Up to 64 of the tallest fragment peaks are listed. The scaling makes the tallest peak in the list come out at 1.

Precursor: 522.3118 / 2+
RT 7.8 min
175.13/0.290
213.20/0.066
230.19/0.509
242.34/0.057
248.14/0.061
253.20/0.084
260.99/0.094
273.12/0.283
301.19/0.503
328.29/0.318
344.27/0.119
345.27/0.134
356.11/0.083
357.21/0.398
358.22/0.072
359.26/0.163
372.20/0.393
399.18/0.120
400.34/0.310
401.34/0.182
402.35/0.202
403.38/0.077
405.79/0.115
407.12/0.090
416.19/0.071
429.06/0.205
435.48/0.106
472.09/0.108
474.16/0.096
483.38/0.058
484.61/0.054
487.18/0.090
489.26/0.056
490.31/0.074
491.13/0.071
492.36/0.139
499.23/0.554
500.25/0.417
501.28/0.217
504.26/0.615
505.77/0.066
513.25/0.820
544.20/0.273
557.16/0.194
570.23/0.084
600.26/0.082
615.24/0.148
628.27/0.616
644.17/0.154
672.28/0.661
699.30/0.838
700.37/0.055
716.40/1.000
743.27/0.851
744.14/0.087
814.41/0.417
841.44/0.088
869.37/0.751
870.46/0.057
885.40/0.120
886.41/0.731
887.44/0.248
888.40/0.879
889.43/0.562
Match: (tmt)-AAGAGAAK(ac)R
Probability correct: 99%
Elemental formula: C41[13C]4H79N14[15N]O13
Precursor mass error: +0.4 ppm
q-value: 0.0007
Species: Homo sapiens
Neutral mass: 1042.609 Da
Stretches of unproven order: none
Peak labels: y1 (175.13); a1 (273.12); b1 (301.19); a2 (344.27); y2 (345.27); b2 (372.20); y3-17 (399.18); y3 (416.19); b3 (429.06); y4 (487.18); precursor-18^2 (513.25); y5 (544.20); b5 (557.16); a6 (600.26); y6 (615.24); b6 (628.27); y7 (672.28); b7 (699.30); b7 M+1 (700.37); y8 (743.27); y8 M+1 (744.14); a8 (841.44); b8 (869.37); b8 M+1 (870.46)

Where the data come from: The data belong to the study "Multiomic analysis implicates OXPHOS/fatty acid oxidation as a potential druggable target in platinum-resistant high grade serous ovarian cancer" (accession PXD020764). The sample derives from Homo sapiens. Cleavage enzyme: trypsin. Spectra were recorded on Orbitrap Fusion using CID fragmentation. Fragment masses are of low resolution, good to about 0.5 m/z.